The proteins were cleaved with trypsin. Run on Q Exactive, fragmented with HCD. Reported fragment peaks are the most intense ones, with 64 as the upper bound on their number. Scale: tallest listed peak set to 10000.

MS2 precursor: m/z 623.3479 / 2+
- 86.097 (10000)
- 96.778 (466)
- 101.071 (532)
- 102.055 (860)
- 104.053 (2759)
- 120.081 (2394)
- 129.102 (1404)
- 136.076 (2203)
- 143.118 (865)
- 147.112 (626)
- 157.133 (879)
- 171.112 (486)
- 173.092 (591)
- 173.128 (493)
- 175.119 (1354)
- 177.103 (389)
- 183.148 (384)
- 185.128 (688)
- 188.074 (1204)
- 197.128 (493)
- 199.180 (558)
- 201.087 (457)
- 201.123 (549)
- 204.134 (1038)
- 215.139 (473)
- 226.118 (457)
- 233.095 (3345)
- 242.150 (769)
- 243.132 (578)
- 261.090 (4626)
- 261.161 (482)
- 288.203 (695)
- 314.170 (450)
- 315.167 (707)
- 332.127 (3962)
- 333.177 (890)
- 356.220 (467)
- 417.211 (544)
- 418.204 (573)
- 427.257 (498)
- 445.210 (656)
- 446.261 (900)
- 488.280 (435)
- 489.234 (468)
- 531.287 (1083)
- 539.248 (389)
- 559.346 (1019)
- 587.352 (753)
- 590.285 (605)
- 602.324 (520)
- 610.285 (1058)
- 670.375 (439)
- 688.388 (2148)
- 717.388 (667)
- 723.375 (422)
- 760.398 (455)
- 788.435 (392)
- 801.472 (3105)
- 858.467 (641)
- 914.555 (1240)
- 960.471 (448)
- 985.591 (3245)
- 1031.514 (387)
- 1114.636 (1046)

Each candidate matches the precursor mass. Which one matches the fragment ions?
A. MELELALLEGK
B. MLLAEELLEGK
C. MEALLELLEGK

Chosen: C (MEALLELLEGK). The counts of b and y ions that match are 8 for A, 7 for B and 13 for C.

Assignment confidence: high
Interpreted peaks:
y1 +K: 147.112
y2 +G: 204.134
y3 +E: 333.177
y4 +L: 446.261
y5 +L: 559.346
y6 +E: 688.388
y7 +L: 801.472
y8 +L: 914.555
y9 +A: 985.591
y10 +E: 1114.636
b2 +ME: 261.090
b3 +A: 332.127
b4 +L: 445.210
y1-H2O: 129.102
y3-H2O: 315.167
y6-H2O: 670.375
a2: 233.095
int(AL-CO): 157.133
int(EA-CO): 173.092
int(AL): 185.128
int(EA): 201.087
int(LE-CO): 215.139
int(LE): 243.132
int(EAL): 314.170
int(LLE): 356.220
int(EALL): 427.257
imm(L/I): 86.097
imm(E): 102.055
imm(M): 104.053